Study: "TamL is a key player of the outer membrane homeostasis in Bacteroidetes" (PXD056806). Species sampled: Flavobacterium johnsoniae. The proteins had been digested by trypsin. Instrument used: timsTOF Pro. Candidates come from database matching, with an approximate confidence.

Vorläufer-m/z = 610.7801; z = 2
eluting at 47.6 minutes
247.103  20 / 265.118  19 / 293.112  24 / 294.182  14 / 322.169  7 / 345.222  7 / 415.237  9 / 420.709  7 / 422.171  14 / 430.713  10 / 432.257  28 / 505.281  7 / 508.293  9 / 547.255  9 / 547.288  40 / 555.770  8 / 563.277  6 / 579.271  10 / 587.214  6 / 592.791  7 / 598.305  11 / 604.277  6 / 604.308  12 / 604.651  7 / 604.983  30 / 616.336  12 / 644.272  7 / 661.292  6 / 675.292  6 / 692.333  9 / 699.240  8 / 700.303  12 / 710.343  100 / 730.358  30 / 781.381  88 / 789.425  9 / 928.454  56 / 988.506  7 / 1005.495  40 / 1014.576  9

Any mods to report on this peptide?
No, none to report.

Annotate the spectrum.
345.222  y3
432.257  y4
547.288  y5
710.343  y6
781.381  y7
928.454  y8
293.112  b2
415.237  y4-NH3
692.333  y6-H2O
422.171  b3-H2O
265.118  a2

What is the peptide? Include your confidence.
EYFAYDSGIR, probability 0.99

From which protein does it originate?
Aminopeptidase (Fjoh_4511, A5FBB6), residues 855 to 864.

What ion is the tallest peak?
mz=710.343; ion=y6; description=the last 6 residues (YDSGIR), charge 1+

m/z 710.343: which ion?
mz=710.343; ion=y6; description=the last 6 residues (YDSGIR), charge 1+